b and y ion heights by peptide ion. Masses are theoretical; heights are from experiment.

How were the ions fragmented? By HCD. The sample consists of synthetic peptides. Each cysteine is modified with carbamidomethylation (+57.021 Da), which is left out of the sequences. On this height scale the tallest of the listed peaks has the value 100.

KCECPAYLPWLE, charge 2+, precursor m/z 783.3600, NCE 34
148.060: 30 = y(1)+,
261.145: 55 = y(2)+,
289.133: 3 = b(2)+,
373.652: 5 = b(6)++,
418.175: 3 = b(3)+,
447.224: 9 = y(3)+,
455.183: 11 = b(7)++,
511.725: 13 = b(8)++,
544.277: 65 = y(4)+,
560.252: 19 = b(9)++,
578.206: 12 = b(4)+,
653.291: 6 = b(10)++,
657.361: 10 = y(5)+,
746.296: 16 = b(6)+,
909.359: 36 = b(7)+,
1022.443: 100 = b(8)+,
1277.587: 4 = y(10)+,
1305.575: 18 = b(10)+

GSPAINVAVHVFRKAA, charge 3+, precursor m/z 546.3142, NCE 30
145.061: 18 = b(2)+,
313.151: 9 = b(4)+,
414.746: 23 = y(7)++,
499.798: 9 = y(9)++,
549.333: 14 = y(10)++,
592.357: 18 = y(5)+,
606.354: 59 = y(11)++,
662.896: 100 = y(12)++,
691.425: 18 = y(6)+,
698.415: 82 = y(13)++,
746.941: 82 = y(14)++,
828.484: 18 = y(7)+,
927.552: 9 = y(8)+,
998.589: 9 = y(9)+

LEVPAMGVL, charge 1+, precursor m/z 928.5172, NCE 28
231.170: 1 = y(2)+,
243.134: 11 = b(2)+,
342.202: 9 = b(3)+,
419.232: 6 = y(4)+,
439.255: 2 = b(4)+,
510.292: 8 = b(5)+,
587.322: 100 = y(6)+,
641.333: 12 = b(6)+,
686.391: 15 = y(7)+,
698.354: 28 = b(7)+,
797.423: 21 = b(8)+

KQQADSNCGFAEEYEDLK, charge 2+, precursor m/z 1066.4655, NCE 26
147.113: 16 = y(1)+,
257.161: 11 = b(2)+,
260.197: 100 = y(2)+,
375.224: 30 = y(3)+,
385.219: 13 = b(3)+,
456.257: 17 = b(4)+,
504.266: 21 = y(4)+,
571.283: 88 = b(5)+,
658.315: 12 = b(6)+,
667.330: 35 = y(5)+,
733.304: 5 = b(13)++,
772.358: 16 = b(7)+,
796.372: 33 = y(6)+,
814.836: 4 = b(14)++,
925.415: 21 = y(7)+,
932.389: 21 = b(8)+,
936.871: 54 = b(16)++,
938.389: 12 = y(16)++,
993.413: 51 = b(17)++,
996.452: 33 = y(8)+,
1002.418: 62 = y(17)++,
1136.479: 29 = b(10)+,
1143.520: 5 = y(9)+,
1200.542: 24 = y(10)+,
1207.516: 18 = b(11)+,
1336.559: 23 = b(12)+,
1360.573: 15 = y(11)+,
1465.601: 15 = b(13)+,
1474.615: 6 = y(12)+,
1561.647: 35 = y(13)+,
1676.674: 5 = y(14)+,
1747.712: 5 = y(15)+,
1757.707: 5 = b(15)+,
1872.734: 15 = b(16)+

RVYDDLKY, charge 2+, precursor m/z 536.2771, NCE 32
182.081: 4 = y(1)+,
256.177: 2 = b(2)+,
310.176: 11 = y(2)+,
419.240: 1 = b(3)+,
423.260: 3 = y(3)+,
534.267: 12 = b(4)+,
649.294: 100 = b(5)+,
762.378: 52 = b(6)+,
890.473: 6 = b(7)+

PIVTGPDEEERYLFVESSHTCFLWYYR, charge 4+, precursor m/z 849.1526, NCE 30
175.119: 11 = y(1)+,
211.144: 100 = b(2)+,
310.213: 28 = b(3)+,
338.182: 3 = y(2)+,
411.260: 9 = b(4)+,
468.282: 3 = b(5)+,
501.246: 9 = y(3)+,
673.311: 11 = y(9)++,
680.361: 1 = b(7)+,
687.325: 18 = y(4)+,
716.827: 8 = y(10)++,
760.343: 11 = y(11)++,
800.409: 9 = y(5)+,
819.388: 3 = y(18)+++,
824.864: 5 = y(12)++,
874.398: 7 = y(13)++,
905.416: 8 = y(20)+++,
947.477: 9 = y(6)+,
947.933: 4 = y(14)++,
976.110: 13 = y(22)+++,
995.117: 29 = y(23)+++,
1028.799: 36 = y(24)+++,
1061.822: 57 = y(25)+++,
1093.524: 5 = b(19)++,
1099.517: 7 = y(26)+++,
1107.508: 22 = y(7)+,
1208.556: 28 = y(8)+,
1345.615: 8 = y(9)+

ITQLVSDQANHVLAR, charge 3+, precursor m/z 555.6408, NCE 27
175.119: 4 = y(1)+,
215.139: 25 = b(2)+,
246.156: 3 = y(2)+,
298.187: 1 = y(5)++,
343.198: 21 = b(3)+,
355.209: 1 = y(6)++,
359.240: 7 = y(3)+,
390.727: 1 = y(7)++,
454.757: 10 = y(8)++,
456.282: 9 = b(4)+,
458.309: 6 = y(4)+,
512.270: 20 = y(9)++,
555.786: 100 = y(10)++,
595.367: 5 = y(5)+,
605.320: 98 = y(11)++,
653.841: 2 = b(12)++,
661.862: 98 = y(12)++,
709.410: 7 = y(6)+,
725.892: 63 = y(13)++,
745.902: 1 = b(14)++,
776.416: 44 = y(14)++,
780.448: 5 = y(7)+,
908.506: 4 = y(8)+,
1023.533: 3 = y(9)+,
1110.565: 11 = y(10)+,
1209.633: 4 = y(11)+

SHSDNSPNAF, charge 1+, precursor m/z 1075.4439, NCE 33
225.098: 78 = b(2)+,
312.130: 22 = b(3)+,
427.157: 25 = b(4)+,
448.219: 54 = y(4)+,
535.251: 11 = y(5)+,
541.200: 33 = b(5)+,
628.232: 100 = b(6)+,
839.328: 14 = b(8)+,
910.365: 33 = b(9)+,
988.412: 8 = y(9)+

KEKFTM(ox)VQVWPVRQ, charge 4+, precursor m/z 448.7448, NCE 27
250.153: 11 = y(4)++,
303.178: 2 = y(2)+,
402.246: 6 = y(3)+,
431.894: 2 = b(10)+++,
440.733: 5 = b(7)++,
464.244: 2 = b(11)+++,
499.299: 100 = y(4)+,
504.763: 17 = b(8)++,
554.297: 15 = b(9)++,
555.292: 3 = y(13)+++,
685.378: 2 = y(5)+,
880.460: 2 = b(7)+,
1008.518: 1 = b(8)+

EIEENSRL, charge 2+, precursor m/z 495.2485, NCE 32
132.102: 6 = y(1)+,
243.134: 11 = b(2)+,
288.203: 6 = y(2)+,
375.235: 20 = y(3)+,
489.278: 45 = y(4)+,
618.321: 55 = y(5)+,
747.363: 100 = y(6)+,
860.447: 4 = y(7)+

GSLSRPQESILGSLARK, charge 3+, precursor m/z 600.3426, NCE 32
145.061: 3 = b(2)+,
147.113: 5 = y(1)+,
244.171: 2 = y(4)++,
258.145: 3 = b(3)+,
287.687: 3 = y(5)++,
303.214: 1 = y(2)+,
316.198: 8 = y(6)++,
345.177: 2 = b(4)+,
363.698: 1 = b(7)++,
372.740: 20 = y(7)++,
374.251: 8 = y(3)+,
428.220: 6 = b(8)++,
429.282: 3 = y(8)++,
471.736: 24 = b(9)++,
472.798: 2 = y(9)++,
487.335: 6 = y(4)+,
528.278: 8 = b(10)++,
574.367: 16 = y(5)+,
584.820: 5 = b(11)++,
601.349: 1 = y(11)++,
631.389: 100 = y(6)+,
649.875: 3 = y(12)++,
656.846: 1 = b(13)++,
744.473: 53 = y(7)+,
771.442: 21 = y(14)++,
826.958: 1 = b(16)++,
827.984: 11 = y(15)++,
855.432: 7 = b(8)+,
857.557: 4 = y(8)+,
942.464: 26 = b(9)+,
944.589: 3 = y(9)+,
1055.548: 26 = b(10)+,
1168.632: 2 = b(11)+

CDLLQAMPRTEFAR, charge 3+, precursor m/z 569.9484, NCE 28
175.119: 4 = y(1)+,
276.065: 41 = b(2)+,
389.149: 37 = b(3)+,
393.224: 2 = y(3)+,
438.738: 14 = y(7)++,
502.233: 4 = b(4)+,
504.258: 15 = y(8)++,
539.777: 46 = y(9)++,
603.806: 100 = y(10)++,
630.292: 2 = b(5)+,
660.348: 91 = y(11)++,
701.329: 2 = b(6)+,
716.890: 70 = y(12)++,
774.404: 29 = y(13)++

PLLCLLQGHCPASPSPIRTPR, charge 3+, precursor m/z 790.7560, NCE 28
175.119: 4 = y(1)+,
211.144: 57 = b(2)+,
324.228: 26 = b(3)+,
462.275: 10 = y(8)++,
484.259: 24 = b(4)+,
505.791: 4 = y(9)++,
589.836: 25 = y(11)++,
597.343: 23 = b(5)+,
669.851: 18 = y(12)++,
680.847: 3 = b(12)++,
710.427: 13 = b(6)+,
738.380: 30 = y(13)++,
766.891: 85 = y(14)++,
830.920: 88 = y(15)++,
838.486: 11 = b(7)+,
887.462: 83 = y(16)++,
944.005: 50 = y(17)++,
1024.020: 100 = y(18)++,
1080.562: 87 = y(19)++,
1137.104: 14 = y(20)++